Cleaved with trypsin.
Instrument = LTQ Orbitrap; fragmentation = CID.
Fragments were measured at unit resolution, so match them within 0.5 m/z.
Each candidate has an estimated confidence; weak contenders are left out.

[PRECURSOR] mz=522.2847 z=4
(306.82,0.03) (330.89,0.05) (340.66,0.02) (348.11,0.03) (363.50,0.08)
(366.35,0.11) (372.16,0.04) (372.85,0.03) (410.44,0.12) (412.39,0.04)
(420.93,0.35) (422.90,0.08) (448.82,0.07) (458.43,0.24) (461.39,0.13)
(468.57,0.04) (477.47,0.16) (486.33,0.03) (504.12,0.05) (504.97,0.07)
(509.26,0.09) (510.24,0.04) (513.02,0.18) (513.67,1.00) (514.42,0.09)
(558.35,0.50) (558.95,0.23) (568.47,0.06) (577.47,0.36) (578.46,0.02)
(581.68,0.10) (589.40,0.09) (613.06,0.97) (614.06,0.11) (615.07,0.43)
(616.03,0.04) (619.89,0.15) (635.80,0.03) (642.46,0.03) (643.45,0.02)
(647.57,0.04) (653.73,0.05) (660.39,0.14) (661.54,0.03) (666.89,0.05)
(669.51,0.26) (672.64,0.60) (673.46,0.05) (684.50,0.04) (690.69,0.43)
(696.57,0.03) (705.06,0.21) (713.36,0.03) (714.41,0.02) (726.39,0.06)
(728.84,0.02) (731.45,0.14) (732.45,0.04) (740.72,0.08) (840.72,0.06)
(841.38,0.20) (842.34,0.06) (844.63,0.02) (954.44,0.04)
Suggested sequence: QTDRELDLAEALAAKLNSK, very strong, 99%
Molecular formula: C88H152N26O32; Theoretical neutral mass: 2085.1066 Da; Explained intensity: 47%; Cleavages seen: 12 of 18; Precursor neutral mass: 2085.110 Da
Identified fragments: {"348.11": "y3", "366.35": "y7²⁺", "410.44": "y12³⁺", "458.43": "y9²⁺", "461.39": "y4", "513.02": "b9-H2O²⁺", "558.35": "y11²⁺", "577.47": "b10-H2O²⁺", "581.68": "y16³⁺", "589.40": "y5", "615.07": "y12²⁺", "619.89": "y17³⁺", "642.46": "y6-H2O", "660.39": "y6", "661.54": "y6+i", "669.51": "b12-H2O²⁺", "672.64": "y13²⁺", "705.06": "b13-H2O²⁺", "726.39": "b6-NH3", "731.45": "y7", "732.45": "y7+i", "841.38": "b7-NH3", "842.34": "b7-NH3+i", "844.63": "y8", "954.44": "b8-NH3"}